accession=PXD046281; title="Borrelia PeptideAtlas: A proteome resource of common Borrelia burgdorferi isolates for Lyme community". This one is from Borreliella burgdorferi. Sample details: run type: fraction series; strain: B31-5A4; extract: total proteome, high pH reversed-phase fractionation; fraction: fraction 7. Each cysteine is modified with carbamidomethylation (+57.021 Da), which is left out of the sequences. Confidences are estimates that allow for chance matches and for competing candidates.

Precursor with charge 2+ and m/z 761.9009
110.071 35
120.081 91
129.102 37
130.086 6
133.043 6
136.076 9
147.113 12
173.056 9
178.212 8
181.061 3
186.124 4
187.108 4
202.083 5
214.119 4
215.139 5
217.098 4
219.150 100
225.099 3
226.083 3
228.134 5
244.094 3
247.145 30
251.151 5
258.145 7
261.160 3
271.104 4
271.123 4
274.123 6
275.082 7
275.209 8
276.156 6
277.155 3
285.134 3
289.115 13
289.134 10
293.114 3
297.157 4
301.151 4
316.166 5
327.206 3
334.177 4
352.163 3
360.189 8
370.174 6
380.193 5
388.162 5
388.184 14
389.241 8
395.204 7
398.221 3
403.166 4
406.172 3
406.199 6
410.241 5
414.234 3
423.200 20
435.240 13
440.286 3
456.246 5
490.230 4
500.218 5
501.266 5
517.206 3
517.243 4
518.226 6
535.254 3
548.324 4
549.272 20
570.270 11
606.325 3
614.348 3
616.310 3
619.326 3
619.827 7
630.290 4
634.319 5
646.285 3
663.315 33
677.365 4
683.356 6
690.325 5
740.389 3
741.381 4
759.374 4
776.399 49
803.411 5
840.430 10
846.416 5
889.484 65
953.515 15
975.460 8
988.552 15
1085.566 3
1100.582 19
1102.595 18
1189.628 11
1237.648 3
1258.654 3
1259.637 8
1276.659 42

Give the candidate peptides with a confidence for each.
FVSSNVILNCLEK
Confidence in the match: near certain, 99%
Also possible: none

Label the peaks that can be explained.
a(2)	219.150
F immonium	120.081
y(7)	889.484
y(6)	776.399
y(11)	1276.659
y(1)-H2O	129.102
y(5)	663.315
b(2)	247.145
y(4)	549.272
y(9)	1102.595
y(8)	988.552
internal VSSN	388.184
internal SSN	289.115
y(1)	147.113
y(10)	1189.628
y(3)	389.241
y(11)-NH3	1259.637
internal NC	275.082
y(2)-H2O	258.145
b(5)-NH3	518.226
internal CL	274.123
y(2)	276.156
y(1)-NH3	130.086
C(cam) immonium	133.043
internal SN	202.083
internal LNC	388.162
internal LN	228.134
b(6)	634.319
b(3)-H2O	316.166
y(6)-NH3^2	380.193
internal NV-CO	186.124
internal NV	214.119
b(3)	334.177
internal SSN-H2O	271.104
internal CLE	403.166
internal VS	187.108
internal SNV	301.151
b(5)-H2O	517.243
y(6)-NH3	759.374
y(11)-H2O	1258.654
y(5)-NH3	646.285
a(6)	606.325
b(5)	535.254
internal NVI	327.206
internal NVIL	440.286
internal SNVI	414.234
b(6)-H2O	616.310
y(9)-NH3	1085.566
internal NCLE	517.206

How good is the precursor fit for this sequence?
From the calculated m/z, 761.9003, an error of +0.7 ppm follows.